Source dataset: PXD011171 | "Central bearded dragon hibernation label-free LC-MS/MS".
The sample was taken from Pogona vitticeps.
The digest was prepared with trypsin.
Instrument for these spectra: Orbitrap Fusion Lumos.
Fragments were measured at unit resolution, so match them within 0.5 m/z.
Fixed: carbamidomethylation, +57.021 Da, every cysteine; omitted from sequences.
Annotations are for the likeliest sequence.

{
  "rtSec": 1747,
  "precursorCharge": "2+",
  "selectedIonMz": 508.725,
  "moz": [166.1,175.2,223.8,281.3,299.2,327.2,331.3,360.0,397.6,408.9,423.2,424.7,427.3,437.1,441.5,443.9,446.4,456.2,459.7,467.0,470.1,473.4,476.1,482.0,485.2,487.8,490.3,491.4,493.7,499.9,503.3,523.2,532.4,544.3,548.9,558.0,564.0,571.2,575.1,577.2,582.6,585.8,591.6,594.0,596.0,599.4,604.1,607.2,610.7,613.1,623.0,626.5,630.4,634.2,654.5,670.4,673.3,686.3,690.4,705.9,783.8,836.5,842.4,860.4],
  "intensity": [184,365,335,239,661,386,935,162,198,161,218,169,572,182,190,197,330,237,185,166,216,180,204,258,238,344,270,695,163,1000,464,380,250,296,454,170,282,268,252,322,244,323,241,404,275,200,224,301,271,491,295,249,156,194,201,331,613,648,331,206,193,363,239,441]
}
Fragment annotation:
m/z 175.2: y1 +R
m/z 331.3: y2 +R
m/z 446.4: y3 +D
m/z 281.3: y4^2 +D
m/z 690.4: y5 +E
m/z 427.3: y6^2 +Y
m/z 327.2: b2 +YY
m/z 456.2: b3 +E
m/z 571.2: b4 +D
m/z 686.3: b5 +D
m/z 842.4: b6 +R
m/z 544.3: y4-NH3
m/z 299.2: a2
m/z 499.9: parent-H2O^2
Best hit: YYEDDRR (confidence 99%)
Chemical formula: C43H61N13O16
Calculated monoisotopic mass: 1015.4359 Da
Matched intensity: 32%
Protein's organism: Pogona vitticeps
Order not fixed by the main ion series: none